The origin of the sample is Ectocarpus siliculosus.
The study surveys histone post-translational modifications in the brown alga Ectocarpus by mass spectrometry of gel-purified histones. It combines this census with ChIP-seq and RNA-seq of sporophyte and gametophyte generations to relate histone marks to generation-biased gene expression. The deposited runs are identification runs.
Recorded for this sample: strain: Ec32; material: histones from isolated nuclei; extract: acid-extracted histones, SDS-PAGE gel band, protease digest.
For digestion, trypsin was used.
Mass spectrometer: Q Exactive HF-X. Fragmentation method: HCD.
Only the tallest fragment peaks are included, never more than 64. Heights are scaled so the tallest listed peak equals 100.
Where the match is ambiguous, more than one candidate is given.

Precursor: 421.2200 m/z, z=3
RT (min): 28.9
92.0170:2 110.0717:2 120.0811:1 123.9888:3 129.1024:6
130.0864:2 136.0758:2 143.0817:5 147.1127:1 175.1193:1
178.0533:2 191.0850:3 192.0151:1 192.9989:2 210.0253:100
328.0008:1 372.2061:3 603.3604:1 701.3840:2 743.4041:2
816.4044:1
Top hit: SMVKN[Deamidated]PETNLK - 85%
Modifications: deamidation on N5
Bonds covered: 3 of 10
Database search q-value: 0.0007
Observed mass: 1260.638 Da
Order taken from the database: S1-K4, P6-L10
Fragment annotation:
* 147.1127 = y1
* 701.3840 = y6
* 816.4044 = y7
* 129.1024 = y1-H2O
* 130.0864 = y1-NH3
* 191.0850 = a2